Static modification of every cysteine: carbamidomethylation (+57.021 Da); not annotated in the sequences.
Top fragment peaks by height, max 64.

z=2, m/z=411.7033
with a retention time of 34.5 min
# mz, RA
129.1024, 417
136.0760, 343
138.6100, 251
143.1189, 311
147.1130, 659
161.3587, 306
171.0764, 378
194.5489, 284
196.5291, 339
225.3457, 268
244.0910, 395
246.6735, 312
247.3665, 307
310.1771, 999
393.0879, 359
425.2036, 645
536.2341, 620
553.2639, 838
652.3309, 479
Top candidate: (ac)-GAVQDYK
Reliability: 99%
Other possibilities: none close
Formula: C36H55N9O13
Calculated monoisotopic mass: 821.3919 Da
Precursor error: +0.1 ppm
Intensity explained: 68%
Cleavages seen: 5 of 6
Source protein: Proteasome activator complex subunit 3 isoform X3 (LOC113498463, A0A7E5W155)
Location: 2-8
Neutral mass: 821.392 Da
Stretches of unproven order: G1-A2
Annotated peaks: 129.1024 y1-H2O; 136.0760 imm Y; 147.1130 y1; 171.0764 b2; 244.0910 internal-QD; 310.1771 y2; 425.2036 y3; 536.2341 y4-NH3; 553.2639 y4; 652.3309 y5

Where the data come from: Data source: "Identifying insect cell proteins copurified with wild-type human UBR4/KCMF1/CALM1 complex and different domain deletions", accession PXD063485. Organism: Trichoplusia ni. The sample: strain: High Five cells; material: purified recombinant human UBR4/KCMF1/CALM1 complex with copurified insect proteins; extract: HisTrap affinity and size-exclusion purification. The protein sample was treated with Asp-N for digestion. Fragmentation: HCD; instrument: Orbitrap Exploris 480.